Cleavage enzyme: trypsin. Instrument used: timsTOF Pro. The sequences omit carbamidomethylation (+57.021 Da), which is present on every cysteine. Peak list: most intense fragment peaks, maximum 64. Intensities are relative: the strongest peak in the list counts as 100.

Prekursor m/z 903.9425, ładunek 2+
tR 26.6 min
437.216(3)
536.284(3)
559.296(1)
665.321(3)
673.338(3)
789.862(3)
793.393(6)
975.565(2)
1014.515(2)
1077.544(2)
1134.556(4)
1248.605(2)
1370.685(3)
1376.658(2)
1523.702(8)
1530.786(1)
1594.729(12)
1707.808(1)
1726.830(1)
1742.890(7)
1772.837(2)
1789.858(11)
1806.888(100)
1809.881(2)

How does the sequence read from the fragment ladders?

Since the precursor at m/z 903.9425 has charge 2+, its neutral mass is 1805.870 Da.

y ions, from the C-terminus, starting at water plus a proton (19.018):
y ion 437.216: +418.198 = a gap, not read here
y ion 536.284: +99.068 = V
y ion 665.321: +129.037 = E
y ion 793.393: +128.072 = Q
y ion 1077.544: +284.151 = a gap that fits Q + R (order open)
y ion 1134.556: +57.012 = G
y ion 1248.605: +114.049 = N
y ion 1376.658: +128.053 = Q
y ion 1523.702: +147.044 = M(+15.99)
y ion 1594.729: +71.027 = A
y ion 1707.808: +113.079 = L/I
Intact peptide (MH+) less the final y ion: 99.07 = V

From the N-terminus, the b series, with one proton (1.007) as its origin:
b ion 559.296: +558.289 = a gap, not read here
b ion 673.338: +114.042 = N
b ion 1014.515: +341.177 = a gap, not read here
b ion 1370.685: +356.170 = a gap, not read here
Between the last b ion and the whole peptide (MH+ - H2O): 418.18 = a gap, not read here

What the steps support is VLAM[Oxidation]QNG[284.151 Da]QEV[418.198 Da]; they leave the rest open. Leu and Ile weigh the same, so both are written L.

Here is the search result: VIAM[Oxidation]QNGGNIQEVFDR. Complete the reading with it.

- GNI: calculated 284.148, observed 284.151
- FDR: calculated 418.196, observed 418.198
The peptide's calculated mass is 1805.873 Da.

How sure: near certain, 99%
Assigned peaks: y3 at 437.216 | y4 at 536.284 | b5 at 559.296 | y5 at 665.321 | b6 at 673.338 | y6 at 793.393 | b10 at 1014.515 | y9 at 1077.544 | y10 at 1134.556 | y11 at 1248.605 | b13 at 1370.685 | y12 at 1376.658 | y13 at 1523.702 | y14 at 1594.729 | y15 at 1707.808 | precursor at 1806.888